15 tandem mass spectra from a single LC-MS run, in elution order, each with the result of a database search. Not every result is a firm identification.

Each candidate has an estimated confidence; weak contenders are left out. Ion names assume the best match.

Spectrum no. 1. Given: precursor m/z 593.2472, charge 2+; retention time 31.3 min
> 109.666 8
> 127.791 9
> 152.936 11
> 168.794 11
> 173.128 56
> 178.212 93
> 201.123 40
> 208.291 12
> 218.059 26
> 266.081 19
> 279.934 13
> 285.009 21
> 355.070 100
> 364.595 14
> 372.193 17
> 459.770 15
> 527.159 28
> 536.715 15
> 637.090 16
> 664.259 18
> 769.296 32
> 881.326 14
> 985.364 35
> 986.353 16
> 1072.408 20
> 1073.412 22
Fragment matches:
266.081 y_2 +C(cam)S
527.159 y_5 +GM(ox)G
769.296 y_6 +K(gg)
985.364 y_8 +SE
1072.408 y_9 +S
536.715 y_9++
201.123 b_2 +LS
881.326 y_7-NH3
173.128 a_2
1073.412 y_9 M+1
Top candidate: LSSEK(gg)GM(ox)GC(cam)S
Confidence: 99%

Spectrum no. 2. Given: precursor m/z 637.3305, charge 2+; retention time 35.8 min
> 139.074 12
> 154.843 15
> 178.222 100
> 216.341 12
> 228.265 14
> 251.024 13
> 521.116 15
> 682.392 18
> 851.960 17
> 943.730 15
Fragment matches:
682.392 y_5
Top candidate: YGIEEHGK(gg)VK
Confidence: 50%
Other contenders: YGIEEHGKVK(gg) (confidence 10%); something else (confidence 40%)

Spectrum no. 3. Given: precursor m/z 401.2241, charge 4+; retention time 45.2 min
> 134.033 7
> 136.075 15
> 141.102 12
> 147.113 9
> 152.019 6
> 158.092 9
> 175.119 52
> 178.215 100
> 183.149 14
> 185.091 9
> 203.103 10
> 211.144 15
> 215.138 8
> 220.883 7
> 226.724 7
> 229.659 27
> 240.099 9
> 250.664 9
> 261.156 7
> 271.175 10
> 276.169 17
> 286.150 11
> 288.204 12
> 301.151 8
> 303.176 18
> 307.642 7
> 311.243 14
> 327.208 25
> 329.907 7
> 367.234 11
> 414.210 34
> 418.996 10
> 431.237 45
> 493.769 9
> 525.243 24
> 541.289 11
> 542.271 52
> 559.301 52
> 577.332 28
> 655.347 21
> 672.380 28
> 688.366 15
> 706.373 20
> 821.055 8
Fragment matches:
175.119 y_1 +R
303.176 y_2 +Q
431.237 y_3 +Q
559.301 y_4 +Q
672.380 y_5 +I
276.169 b_2 +FK
688.366 b_6
158.092 y_1-NH3
286.150 y_2-NH3
414.210 y_3-NH3
542.271 y_4-NH3
655.347 y_5-NH3
183.149 int(PL-CO)
211.144 int(PL)
Top candidate: FKPLSDK(gg)IQQQR
Confidence: 98%

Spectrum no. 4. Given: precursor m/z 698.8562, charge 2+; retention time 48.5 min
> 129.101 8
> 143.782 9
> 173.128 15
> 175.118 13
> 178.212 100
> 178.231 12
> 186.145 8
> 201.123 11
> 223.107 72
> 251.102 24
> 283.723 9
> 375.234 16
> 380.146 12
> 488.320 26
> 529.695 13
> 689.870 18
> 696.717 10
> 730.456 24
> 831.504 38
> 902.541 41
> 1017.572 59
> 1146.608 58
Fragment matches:
175.118 y_1 +R
375.234 y_3 +TV
488.320 y_4 +I
730.456 y_5 +K(gg)
831.504 y_6 +T
902.541 y_7 +A
1017.572 y_8 +D
1146.608 y_9 +E
251.102 b_2 +SY
380.146 b_3 +E
223.107 a_2
173.128 int(TV-CO)
201.123 int(TV)
Top candidate: SYEDATK(gg)ITVR
Confidence: 99%

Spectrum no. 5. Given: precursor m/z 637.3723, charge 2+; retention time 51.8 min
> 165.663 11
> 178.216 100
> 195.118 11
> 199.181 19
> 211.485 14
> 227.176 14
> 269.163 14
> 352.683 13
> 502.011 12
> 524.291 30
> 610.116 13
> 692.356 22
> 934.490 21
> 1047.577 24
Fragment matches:
692.356 y_6
934.490 y_7 +K(gg)
1047.577 y_8 +L
524.291 y_8++
227.176 b_2 +LL
199.181 a_2
Top candidate: LLLK(gg)EDSTLK
Confidence: 90%

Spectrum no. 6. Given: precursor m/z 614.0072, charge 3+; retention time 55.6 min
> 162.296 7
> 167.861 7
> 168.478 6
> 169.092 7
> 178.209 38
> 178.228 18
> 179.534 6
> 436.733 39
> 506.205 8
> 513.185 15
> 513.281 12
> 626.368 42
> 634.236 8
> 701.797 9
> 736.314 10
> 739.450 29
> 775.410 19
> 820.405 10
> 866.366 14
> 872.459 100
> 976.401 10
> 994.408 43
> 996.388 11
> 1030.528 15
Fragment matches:
775.410 y_5
872.459 y_6 +P
436.733 y_6++
1030.528 y_8 +SA
513.281 b_4
626.368 b_5 +L
739.450 b_6 +L
Top candidate: HYIVLLASAPTEK(gg)QR
Confidence: 90%

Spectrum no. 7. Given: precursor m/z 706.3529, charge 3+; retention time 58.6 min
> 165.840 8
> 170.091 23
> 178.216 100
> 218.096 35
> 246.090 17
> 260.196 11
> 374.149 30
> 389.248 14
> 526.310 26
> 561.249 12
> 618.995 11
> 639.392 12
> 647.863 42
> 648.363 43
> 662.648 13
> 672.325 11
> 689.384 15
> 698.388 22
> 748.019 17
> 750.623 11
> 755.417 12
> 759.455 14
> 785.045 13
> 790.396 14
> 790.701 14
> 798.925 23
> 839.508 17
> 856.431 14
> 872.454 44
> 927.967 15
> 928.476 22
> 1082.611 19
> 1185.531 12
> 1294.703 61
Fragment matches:
389.248 y_2 +K(gg)K
526.310 y_3 +H
639.392 y_4 +L
839.508 y_6 +SL
1082.611 y_9 +SGV
1294.703 y_11 +PD
647.863 y_11++
698.388 y_12++ +T
755.417 y_13++ +N
798.925 y_14++ +S
872.454 y_15++ +F
246.090 b_2 +NM
374.149 b_3 +Q
689.384 y_12-H2O++
790.396 y_14-NH3++
927.967 y_16-NH3++
218.096 a_2
648.363 y_11++ M+1
928.476 y_16-NH3++ M+1
Top candidate: NMQFSNTPDSGVSLLHK(gg)K
Confidence: 95%

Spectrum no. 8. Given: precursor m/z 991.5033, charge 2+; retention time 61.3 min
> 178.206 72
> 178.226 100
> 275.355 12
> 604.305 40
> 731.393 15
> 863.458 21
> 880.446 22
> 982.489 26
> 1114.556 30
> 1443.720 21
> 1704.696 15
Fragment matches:
604.305 y_6
880.446 y_8 +LY
1114.556 y_10 +SF
1443.720 y_12 +SK(gg)
982.489 prec-H2O++
Top candidate: QEPIASK(gg)SFLYPGSSTR
Confidence: 90%

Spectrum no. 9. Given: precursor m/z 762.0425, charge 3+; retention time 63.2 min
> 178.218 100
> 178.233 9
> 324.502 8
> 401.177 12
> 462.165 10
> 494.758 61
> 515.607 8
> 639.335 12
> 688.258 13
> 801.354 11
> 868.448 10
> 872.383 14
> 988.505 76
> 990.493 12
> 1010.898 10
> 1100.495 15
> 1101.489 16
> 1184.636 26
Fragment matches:
988.505 y_8
494.758 y_8++
1184.636 y_10 +PV
462.165 b_5
688.258 b_7 +PE
801.354 b_8 +L
872.383 b_9 +A
1100.495 b_11 +LD
639.335 int(PELALD)
1101.489 b_11 M+1
Top candidate: M(ox)GGEAPELALDPVPQDASTK(gg)K
Confidence: 90%

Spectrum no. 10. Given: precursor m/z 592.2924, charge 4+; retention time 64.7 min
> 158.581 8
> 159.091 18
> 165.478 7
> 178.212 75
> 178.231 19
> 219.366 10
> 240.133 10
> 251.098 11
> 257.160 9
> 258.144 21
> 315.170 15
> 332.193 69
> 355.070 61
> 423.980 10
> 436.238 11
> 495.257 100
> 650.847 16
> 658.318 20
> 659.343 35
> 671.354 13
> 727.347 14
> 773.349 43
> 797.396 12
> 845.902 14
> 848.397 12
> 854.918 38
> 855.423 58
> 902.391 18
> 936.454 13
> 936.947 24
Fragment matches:
332.193 y_3 +GQK
495.257 y_4 +Y
658.318 y_5 +Y
773.349 y_6 +D
902.391 y_7 +E
727.347 y_11++
848.397 y_12++ +K(gg)
671.354 b_5
659.343 b_9++
797.396 b_11++ +FE
854.918 b_12++ +D
936.454 b_13++ +Y
257.160 y_2-H2O
258.144 y_2-NH3
315.170 y_3-NH3
650.847 b_9-NH3++
845.902 b_12-H2O++
159.091 immonium W
855.423 b_12++ M+1
Top candidate: KVEQWK(gg)EKFFEDYYGQK
Confidence: 65%
Other contenders: KVEQWKEK(gg)FFEDYYGQK (confidence 30%)

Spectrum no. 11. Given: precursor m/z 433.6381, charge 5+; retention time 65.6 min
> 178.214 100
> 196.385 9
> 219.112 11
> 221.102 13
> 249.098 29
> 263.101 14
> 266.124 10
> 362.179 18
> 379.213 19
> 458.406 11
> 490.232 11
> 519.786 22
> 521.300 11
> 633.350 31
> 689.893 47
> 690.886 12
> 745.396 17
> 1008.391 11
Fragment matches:
745.396 y_6
519.786 y_8++ +HR
633.350 y_10++ +NL
689.893 y_11++ +L
266.124 b_2 +QH
379.213 b_3 +L
249.098 b_2-NH3
362.179 b_3-NH3
521.300 int(NLHR)
Top candidate: QHLIYMLNLHRPTC(cam)IVR
Confidence: 90%

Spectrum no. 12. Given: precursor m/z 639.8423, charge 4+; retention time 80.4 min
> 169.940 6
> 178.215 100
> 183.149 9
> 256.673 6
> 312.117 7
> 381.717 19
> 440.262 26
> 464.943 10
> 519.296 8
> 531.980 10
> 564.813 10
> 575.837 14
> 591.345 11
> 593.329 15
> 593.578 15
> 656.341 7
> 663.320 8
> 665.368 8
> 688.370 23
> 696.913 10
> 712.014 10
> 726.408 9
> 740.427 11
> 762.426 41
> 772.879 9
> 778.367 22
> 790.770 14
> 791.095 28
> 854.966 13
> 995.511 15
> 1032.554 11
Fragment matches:
440.262 y_4
665.368 y_6 +PQ
762.426 y_7 +P
381.717 y_7++
519.296 y_9++ +FK
575.837 y_10++ +L
696.913 y_11++ +K(gg)
464.943 y_11+++
740.427 y_12++ +S
688.370 y_17+++
790.770 y_20+++ +PPL
593.329 y_20++++
593.578 y_20++++ M+1
Top candidate: GEPPLPEEDLSK(gg)LFKPPQPPAR
Confidence: 85%
Other contenders: something else (confidence 15%)

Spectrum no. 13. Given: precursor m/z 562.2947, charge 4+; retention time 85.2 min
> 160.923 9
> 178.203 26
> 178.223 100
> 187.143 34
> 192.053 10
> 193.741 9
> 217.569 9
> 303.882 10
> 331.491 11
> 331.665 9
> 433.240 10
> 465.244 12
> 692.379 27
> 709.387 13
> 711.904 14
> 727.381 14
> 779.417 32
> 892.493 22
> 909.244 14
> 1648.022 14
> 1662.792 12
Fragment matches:
779.417 y_6
892.493 y_7 +L
692.379 b_6
Top candidate: NLHVIDLDDATFLSAK(gg)FGR
Confidence: 60%
Other contenders: something else (confidence 40%)

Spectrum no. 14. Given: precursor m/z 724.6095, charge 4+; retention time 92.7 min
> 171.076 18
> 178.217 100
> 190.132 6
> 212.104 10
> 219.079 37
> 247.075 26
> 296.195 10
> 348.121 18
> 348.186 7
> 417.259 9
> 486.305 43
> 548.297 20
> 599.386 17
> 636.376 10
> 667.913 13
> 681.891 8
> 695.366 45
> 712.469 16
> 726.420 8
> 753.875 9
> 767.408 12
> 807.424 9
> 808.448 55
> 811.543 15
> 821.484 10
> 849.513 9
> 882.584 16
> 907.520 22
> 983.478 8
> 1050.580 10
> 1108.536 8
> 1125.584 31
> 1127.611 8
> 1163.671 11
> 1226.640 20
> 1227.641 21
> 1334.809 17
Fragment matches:
417.259 y_2 +K(gg)R
548.297 y_3 +M
695.366 y_4 +F
348.186 y_4++
808.448 y_5 +L
907.520 y_6 +V
1125.584 y_8 +SM
1226.640 y_9 +T
247.075 b_2 +DM
348.121 b_3 +T
983.478 b_9
219.079 a_2
636.376 int(PLKPAE)
1227.641 y_9 M+1
Top candidate: DMTPLKPAEMQEANLTSMVLFMK(gg)R
Confidence: 90%

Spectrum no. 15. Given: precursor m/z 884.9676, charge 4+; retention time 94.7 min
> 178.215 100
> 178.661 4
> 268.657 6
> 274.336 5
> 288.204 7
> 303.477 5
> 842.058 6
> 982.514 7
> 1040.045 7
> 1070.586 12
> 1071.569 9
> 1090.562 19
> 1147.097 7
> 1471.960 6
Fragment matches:
288.204 y_2 +LR
1070.586 y_9
982.514 y_17++
1040.045 y_18++ +D
1090.562 y_19++ +T
1147.097 y_20++ +I
Top candidate: LIK(gg)IMSMQGQITDSNISEILHPEVQTLDLR
Confidence: 60%
Other contenders: something else (confidence 40%)

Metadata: The sample derives from Homo sapiens. HEK293T lysates trypsin-digested; K-ε-GG ubiquitin remnant peptides enriched (PTMScan kit); EASY-nLC 1200 C18 120-min gradient; Orbitrap Fusion Lumos DDA, HCD 30%. Conditions of this sample: strain: HEK293T; material: cells; genotype: mysterin RZ finger mutant (H4509A) overexpression; extract: K-ε-GG ubiquitin remnant peptide enrichment. Proteolysis: trypsin. MS2 spectra: HCD, acquired on Orbitrap Fusion Lumos.